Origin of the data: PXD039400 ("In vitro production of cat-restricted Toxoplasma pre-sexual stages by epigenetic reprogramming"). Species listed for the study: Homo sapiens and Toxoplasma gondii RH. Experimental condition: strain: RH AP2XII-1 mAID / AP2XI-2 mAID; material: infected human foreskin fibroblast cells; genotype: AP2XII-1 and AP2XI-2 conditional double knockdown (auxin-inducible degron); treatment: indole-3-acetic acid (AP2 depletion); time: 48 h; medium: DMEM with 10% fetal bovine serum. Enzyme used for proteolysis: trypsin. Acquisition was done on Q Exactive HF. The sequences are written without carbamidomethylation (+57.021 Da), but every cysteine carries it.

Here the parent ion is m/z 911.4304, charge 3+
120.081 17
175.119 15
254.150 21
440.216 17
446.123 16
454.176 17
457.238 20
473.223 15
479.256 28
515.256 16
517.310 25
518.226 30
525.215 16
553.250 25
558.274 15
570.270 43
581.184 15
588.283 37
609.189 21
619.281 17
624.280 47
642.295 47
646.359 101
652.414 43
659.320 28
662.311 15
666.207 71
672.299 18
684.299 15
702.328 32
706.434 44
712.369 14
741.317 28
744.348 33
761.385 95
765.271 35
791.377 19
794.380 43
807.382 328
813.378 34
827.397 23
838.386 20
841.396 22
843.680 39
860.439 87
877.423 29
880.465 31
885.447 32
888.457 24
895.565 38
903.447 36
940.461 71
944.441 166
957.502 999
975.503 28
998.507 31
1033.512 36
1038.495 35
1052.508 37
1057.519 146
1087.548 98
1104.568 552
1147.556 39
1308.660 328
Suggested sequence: ATVANMAPEYGATM[+15.9949]GFFPVDEQTLR (0.90)
Mods: oxidation on M14
Precursor error: +2.6 ppm
Matched intensity: 57%
Cleavages seen: 10 of 24
Fragment matches: 120.08 -> immonium F; 175.12 -> y(1); 254.15 -> b(3)-H2O; 440.22 -> b(5)-NH3; 457.24 -> b(5); 479.26 -> y(8) 2+; 517.31 -> y(4); 518.23 -> int(PEYGA); 570.27 -> b(6)-H2O; 588.28 -> b(6); 642.30 -> b(7)-NH3; 646.36 -> y(5); 659.32 -> b(7); 744.35 -> y(6)-NH3; 761.39 -> y(6); 957.50 -> y(8); 1087.55 -> y(9)-NH3; 1104.57 -> y(9); 1308.66 -> y(11)